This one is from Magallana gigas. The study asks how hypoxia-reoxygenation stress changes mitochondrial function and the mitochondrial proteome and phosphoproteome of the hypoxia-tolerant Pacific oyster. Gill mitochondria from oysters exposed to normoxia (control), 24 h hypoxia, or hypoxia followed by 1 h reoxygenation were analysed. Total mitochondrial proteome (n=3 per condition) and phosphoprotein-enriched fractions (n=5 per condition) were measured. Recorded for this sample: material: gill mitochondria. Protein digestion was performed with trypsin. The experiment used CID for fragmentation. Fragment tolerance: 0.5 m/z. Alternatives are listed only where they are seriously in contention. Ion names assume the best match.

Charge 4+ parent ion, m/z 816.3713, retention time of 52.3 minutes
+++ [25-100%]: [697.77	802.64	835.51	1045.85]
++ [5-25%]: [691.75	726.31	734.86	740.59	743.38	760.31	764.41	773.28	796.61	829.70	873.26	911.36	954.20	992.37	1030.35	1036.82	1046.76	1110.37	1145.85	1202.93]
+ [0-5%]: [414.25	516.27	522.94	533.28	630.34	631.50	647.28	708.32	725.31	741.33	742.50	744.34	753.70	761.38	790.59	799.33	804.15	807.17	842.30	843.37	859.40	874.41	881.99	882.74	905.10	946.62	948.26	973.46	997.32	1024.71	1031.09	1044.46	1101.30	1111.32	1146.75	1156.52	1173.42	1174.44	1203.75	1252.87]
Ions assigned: {"y17++": 1045.85, "y17+++": 697.77, "y21+++": 835.51, "y20++": 1202.93, "y19+++": 764.41, "y19++": 1145.85, "y18++": 1110.37, "b7": 760.31, "b11": 1173.42, "b8-NH3": 842.30, "b8": 859.40, "b5": 533.28, "b11-NH3": 1156.52, "b11 M+1": 1174.44, "y14++": 881.99, "b10": 1044.46, "b9": 973.46, "y15++": 946.62, "b8-NH3 M+1": 843.37, "b6": 647.28}
Rank 1: SSDNENIVNAEPTEQEEDYHSIIKDTER (almost certain, 99%)
Modified residues: none
Molecular formula: C134H208N38O57
Monoisotopic mass: 3261.4546 Da
Precursor error: +0.5 ppm
Intensity explained: 53%
Backbone bonds with an ion: 9 of 27
Organism: Magallana gigas
Specificity: one end was not made by the enzyme
Residues the ladder does not order: S1-E5, P12-T13, Q15-R28